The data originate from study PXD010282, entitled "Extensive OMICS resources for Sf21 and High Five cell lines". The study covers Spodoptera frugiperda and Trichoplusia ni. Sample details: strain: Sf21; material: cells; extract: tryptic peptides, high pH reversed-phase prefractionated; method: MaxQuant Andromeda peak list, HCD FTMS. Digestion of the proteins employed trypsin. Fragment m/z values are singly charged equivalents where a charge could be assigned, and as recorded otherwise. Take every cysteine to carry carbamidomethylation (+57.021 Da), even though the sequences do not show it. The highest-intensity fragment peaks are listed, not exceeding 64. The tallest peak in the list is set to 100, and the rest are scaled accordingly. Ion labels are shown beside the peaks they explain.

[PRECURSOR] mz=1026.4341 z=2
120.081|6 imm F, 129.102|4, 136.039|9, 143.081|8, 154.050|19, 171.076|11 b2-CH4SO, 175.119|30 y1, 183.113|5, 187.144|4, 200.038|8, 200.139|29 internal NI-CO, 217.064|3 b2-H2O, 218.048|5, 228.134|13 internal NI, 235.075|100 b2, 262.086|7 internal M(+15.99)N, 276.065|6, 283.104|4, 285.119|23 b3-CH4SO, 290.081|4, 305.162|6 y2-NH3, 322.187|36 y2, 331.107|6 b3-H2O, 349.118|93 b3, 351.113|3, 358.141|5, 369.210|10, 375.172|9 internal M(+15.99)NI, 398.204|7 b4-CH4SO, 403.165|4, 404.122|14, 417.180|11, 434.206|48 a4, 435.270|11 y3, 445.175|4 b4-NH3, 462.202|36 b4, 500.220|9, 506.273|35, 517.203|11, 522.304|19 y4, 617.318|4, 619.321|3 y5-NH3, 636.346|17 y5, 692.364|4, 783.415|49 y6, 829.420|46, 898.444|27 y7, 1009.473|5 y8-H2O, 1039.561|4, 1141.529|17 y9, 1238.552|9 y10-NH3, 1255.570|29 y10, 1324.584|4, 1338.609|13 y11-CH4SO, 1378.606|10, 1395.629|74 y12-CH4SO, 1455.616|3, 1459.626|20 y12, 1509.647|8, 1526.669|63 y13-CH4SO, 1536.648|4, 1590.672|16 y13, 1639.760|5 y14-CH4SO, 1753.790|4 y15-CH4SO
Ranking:
* SM(+15.99)NIMGM(+15.99)NNEDFNSIFR | 0.99
Modified residues: oxidation on M2 and oxidation on M7
Theoretical neutral mass: 2050.8547 Da
Mass error: -0.5 ppm
Bond coverage: 13 of 16
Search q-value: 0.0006